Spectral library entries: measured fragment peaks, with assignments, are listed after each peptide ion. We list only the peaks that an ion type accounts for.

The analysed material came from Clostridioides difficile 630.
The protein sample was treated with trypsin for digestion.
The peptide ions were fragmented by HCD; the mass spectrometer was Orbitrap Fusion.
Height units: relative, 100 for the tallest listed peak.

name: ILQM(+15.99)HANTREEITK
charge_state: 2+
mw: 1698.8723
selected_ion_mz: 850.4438
mz: [147.112, 199.180, 227.174, 248.160, 355.233, 599.803, 670.328, 818.446, 990.517, 1061.553, 1198.620, 1281.644, 1522.797]
ab: [23, 47, 29, 55, 38, 22, 30, 100, 23, 43, 76, 33, 23]
label: ["y1", "a2", "b2", "y2", "b3", "y10(2+)", "b11(2+)", "parent-CH4SO(2+)", "y8", "y9", "y10", "y11-CH4SO", "y13-CH4SO"]
Certainty: 99%